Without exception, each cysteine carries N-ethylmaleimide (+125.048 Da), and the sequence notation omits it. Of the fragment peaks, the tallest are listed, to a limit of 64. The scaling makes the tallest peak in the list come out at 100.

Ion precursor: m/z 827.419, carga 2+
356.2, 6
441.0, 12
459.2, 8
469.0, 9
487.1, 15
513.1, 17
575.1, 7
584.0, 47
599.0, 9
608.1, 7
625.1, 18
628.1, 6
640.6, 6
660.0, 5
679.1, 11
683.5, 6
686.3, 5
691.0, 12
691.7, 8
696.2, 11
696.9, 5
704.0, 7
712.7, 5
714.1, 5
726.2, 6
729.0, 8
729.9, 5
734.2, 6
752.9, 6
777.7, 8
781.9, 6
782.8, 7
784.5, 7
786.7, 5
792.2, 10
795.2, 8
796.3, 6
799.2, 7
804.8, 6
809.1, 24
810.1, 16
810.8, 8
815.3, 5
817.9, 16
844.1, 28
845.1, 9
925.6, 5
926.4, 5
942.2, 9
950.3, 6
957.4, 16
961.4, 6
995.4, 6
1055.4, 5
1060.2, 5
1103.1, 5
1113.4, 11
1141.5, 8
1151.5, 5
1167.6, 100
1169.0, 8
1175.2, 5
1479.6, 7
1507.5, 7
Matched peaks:
459.2 → a4
469.0 → b4-H2O
487.1 → b4
513.1 → y5
584.0 → b5
628.1 → y6
679.1 → b6-H2O
792.2 → b7-H2O
844.1 → y8
845.1 → y8 isotope
957.4 → y9
1113.4 → a10
1141.5 → b10
1167.6 → y11
1479.6 → b14
Best hit: EEDIPLLDTDPAAVR
Probability correct: 99%
Modified residues: none
Chemical formula: C71H116N18O27
Theoretical neutral mass: 1652.8257 Da
Explained intensity: 45%
Observed mass: 1652.823 Da

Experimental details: The peptides come from proteins digested with trypsin. Tandem mass spectra were obtained on Orbitrap Fusion Lumos by means of CID fragmentation. Fragment masses are of low resolution, good to about 0.5 m/z.